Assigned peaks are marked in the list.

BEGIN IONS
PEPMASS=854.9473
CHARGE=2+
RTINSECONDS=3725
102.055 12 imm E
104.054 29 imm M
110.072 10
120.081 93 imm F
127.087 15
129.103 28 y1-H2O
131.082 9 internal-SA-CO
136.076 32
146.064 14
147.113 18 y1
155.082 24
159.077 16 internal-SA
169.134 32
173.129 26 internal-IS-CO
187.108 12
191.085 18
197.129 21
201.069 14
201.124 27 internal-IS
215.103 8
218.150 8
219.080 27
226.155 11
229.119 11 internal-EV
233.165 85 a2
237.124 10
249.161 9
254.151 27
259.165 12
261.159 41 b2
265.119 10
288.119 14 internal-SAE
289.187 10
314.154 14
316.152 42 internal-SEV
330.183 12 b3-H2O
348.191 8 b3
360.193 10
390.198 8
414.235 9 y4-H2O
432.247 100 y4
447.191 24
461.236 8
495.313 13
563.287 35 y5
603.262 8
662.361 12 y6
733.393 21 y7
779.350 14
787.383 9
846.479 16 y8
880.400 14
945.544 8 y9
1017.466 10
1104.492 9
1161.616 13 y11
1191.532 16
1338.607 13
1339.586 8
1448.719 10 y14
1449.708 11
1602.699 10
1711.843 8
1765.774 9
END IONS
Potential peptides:
1. FISAESEVLAVMPSTK (prob. 0.99)
Modified residues: none; Mass error: +2.8 ppm; Cleavages seen: 10 of 15; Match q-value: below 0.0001; Source protein: Ion-translocating oxidoreductase complex subunit C (rnfC, A0AA87NSQ2); Precursor neutral mass: 1707.880 Da; Stretches of unproven order: F1-I2, A4-E5, S6-E7, P13-T15
Another precursor seems to contribute: MSLDVGPVYTYFSSHTTNSSENK, charge 3, m/z 855.39; its peaks: 219.080 (b2) | 390.198 (y3) | 447.191 (b4) | 779.350 (y7) | 880.400 (y8) | 1017.466 (y9) | 1104.492 (y10) | 1191.532 (y11) | 1602.699 (y14) | 1765.774 (y15)

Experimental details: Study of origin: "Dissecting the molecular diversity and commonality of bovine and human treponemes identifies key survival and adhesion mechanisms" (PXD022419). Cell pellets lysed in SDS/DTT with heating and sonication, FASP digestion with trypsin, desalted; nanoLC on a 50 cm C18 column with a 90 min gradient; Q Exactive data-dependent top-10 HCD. Conditions of this sample: material: cell pellet. Proteins were digested with trypsin. Acquisition was done on Q Exactive.